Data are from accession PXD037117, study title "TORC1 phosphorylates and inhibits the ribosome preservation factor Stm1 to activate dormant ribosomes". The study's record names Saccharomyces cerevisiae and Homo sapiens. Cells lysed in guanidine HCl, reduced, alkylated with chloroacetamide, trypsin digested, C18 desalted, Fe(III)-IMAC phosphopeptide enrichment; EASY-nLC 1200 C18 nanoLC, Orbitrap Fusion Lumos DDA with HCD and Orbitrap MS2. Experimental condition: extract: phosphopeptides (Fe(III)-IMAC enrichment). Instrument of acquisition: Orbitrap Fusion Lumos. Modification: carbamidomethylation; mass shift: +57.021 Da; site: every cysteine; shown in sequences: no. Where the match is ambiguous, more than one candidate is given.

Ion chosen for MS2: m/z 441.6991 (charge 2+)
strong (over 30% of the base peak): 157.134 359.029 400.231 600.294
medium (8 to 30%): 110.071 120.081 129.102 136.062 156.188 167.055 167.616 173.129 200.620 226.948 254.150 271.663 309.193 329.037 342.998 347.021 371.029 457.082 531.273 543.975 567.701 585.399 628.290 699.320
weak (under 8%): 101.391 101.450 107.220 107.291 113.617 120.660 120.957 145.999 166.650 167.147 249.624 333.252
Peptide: AIS[Phospho]MPQR
Certainty: almost certain
Elemental formula: C33H60N11O13PS; Theoretical neutral mass: 881.3830 Da; Explained intensity: 38%
Peak assignments: {"157.13": "a2", "254.15": "b3-H3PO4", "400.23": "y3", "531.27": "y4", "600.29": "y5-H3PO4"}